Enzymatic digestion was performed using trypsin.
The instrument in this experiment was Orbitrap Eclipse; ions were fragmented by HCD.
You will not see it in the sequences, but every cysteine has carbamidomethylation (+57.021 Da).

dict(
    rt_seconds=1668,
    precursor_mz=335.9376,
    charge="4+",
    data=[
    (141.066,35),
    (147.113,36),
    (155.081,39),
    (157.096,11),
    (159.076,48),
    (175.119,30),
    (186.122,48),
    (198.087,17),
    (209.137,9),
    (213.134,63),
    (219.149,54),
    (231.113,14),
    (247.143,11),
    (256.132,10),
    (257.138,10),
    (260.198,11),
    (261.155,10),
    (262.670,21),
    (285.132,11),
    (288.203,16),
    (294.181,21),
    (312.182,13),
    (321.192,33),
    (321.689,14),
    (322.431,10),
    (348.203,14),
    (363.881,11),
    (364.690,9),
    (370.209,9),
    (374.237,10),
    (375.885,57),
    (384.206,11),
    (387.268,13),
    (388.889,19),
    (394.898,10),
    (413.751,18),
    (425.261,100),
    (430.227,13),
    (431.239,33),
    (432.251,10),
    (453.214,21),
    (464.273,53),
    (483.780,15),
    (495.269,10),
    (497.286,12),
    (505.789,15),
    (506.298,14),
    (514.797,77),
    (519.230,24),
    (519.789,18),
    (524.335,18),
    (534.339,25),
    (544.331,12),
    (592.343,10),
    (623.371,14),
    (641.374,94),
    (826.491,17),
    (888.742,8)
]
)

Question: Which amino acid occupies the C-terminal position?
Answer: K, that is, lysine.

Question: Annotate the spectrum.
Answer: 141.066 b2-H2O, 147.113 y1, 155.081 int(GP), 159.076 b2, 186.122 int(GK), 198.087 b3-H2O, 257.138 int(HF-CO), 285.132 int(HF), 294.181 y2, 321.192 y5++, 348.203 int(PLH), 375.885 y10+++, 413.751 y7++, 431.239 y3, 464.273 y8++, 495.269 int(PLHF), 505.789 y9-H2O++, 514.797 y9++, 641.374 y5, 826.491 y7

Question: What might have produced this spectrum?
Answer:
* GTGPTTGKPLHFK (firm)

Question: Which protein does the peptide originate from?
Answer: Peptidyl-prolyl cis-trans isomerase D (LOC100752921, A0A3L7IHP4), residues 57 to 69 (other genes whose proteins hold it: 3).

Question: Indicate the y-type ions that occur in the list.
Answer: y1, y2, y3, y5, y7, y8, y9 and y10.

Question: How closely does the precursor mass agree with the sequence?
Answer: Calculation gives m/z 335.9385, hence an error of -2.6 ppm.